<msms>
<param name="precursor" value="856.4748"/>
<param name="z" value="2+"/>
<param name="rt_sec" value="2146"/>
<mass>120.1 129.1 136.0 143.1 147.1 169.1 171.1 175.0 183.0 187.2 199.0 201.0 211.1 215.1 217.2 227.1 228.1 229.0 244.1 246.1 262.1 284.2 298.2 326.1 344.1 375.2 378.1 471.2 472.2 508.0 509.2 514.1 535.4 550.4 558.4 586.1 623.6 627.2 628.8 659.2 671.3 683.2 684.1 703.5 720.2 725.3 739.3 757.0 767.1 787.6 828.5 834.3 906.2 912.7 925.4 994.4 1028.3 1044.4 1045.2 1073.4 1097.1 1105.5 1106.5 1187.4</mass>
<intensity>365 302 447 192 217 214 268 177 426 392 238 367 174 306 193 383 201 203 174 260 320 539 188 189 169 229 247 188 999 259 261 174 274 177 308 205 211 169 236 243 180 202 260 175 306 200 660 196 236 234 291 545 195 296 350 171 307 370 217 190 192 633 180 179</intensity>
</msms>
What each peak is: 147.1 = y1 +K; 262.1 = y2 +D; 375.2 = y3 +L; 472.2 = y4 +P; 739.3 = y7 +GPL; 925.4 = y8 +W; 1187.4 = y10 +DF; 171.1 = b2 +AV; 284.2 = b3 +I; 129.1 = y1-18; 244.1 = y2-18; 143.1 = a2; 120.1 = imm(F)
Proposed sequence: AVILQDFWGPLPLDK
Estimated probability: 0.99
Also possible: none in contention
Modifications: none
Elemental formula: C83H126N18O21
Precursor error: +0.3 ppm
Matched intensity: 27%
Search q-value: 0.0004

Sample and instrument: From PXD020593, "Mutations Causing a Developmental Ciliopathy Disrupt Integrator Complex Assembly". The study covers Drosophila melanogaster and Homo sapiens. The sample: strain: S2. The digest was prepared with trypsin. Spectra from Orbitrap Fusion. Fragment m/z values are accurate only to about 0.5.